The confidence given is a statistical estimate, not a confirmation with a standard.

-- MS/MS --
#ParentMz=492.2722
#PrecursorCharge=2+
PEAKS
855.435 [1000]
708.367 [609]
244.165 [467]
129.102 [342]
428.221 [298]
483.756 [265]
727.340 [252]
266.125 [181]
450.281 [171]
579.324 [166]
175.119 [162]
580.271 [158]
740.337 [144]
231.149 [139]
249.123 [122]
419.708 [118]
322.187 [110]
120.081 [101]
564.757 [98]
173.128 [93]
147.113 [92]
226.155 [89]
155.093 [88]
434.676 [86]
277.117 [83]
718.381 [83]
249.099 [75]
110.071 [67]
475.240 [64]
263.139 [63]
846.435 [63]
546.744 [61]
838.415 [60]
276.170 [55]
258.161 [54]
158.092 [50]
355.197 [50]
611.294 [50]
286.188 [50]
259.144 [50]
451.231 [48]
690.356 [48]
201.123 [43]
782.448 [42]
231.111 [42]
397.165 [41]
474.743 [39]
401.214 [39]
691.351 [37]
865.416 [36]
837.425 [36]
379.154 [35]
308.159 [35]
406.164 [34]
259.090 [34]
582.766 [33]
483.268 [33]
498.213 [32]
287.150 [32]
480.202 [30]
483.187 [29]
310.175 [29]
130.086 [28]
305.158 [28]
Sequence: KFEEFRK
ID confidence: 99%
PTMs: none | Calculated monoisotopic mass: 982.5236 Da | Precursor error: +6.3 ppm | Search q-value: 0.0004 | Order not fixed by the main ion series: F5-R6
Fragment ions:
147.11  y1 +K
450.28  y3 +FR
579.32  y4 +E
708.37  y5 +E
855.44  y6 +F
428.22  y6(2+)
276.17  b2 +KF
837.43  b6
129.10  y1-H2O
130.09  y1-NH3
286.19  y2-NH3
690.36  y5-H2O
838.42  y6-NH3
419.71  y6-NH3(2+)
258.16  b2-H2O
259.14  b2-NH3
483.27  p-H2O(2+)
483.76  p-NH3(2+)
249.12  internal FE-CO
259.09  internal EE
277.12  internal FE
120.08  imm(F)

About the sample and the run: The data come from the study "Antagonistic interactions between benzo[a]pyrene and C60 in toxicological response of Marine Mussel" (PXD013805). This sample is of Mytilus galloprovincialis origin. Digestive gland homogenised in RIPA buffer; 100 µg protein digested by FASP with trypsin, STAGE-tip cleanup; nano RSLC separation, positive ESI on Orbitrap Velos Pro, data-dependent top-10 CID, label-free. Enzymatic digestion was performed using trypsin. MS instrument: LTQ Orbitrap Velos.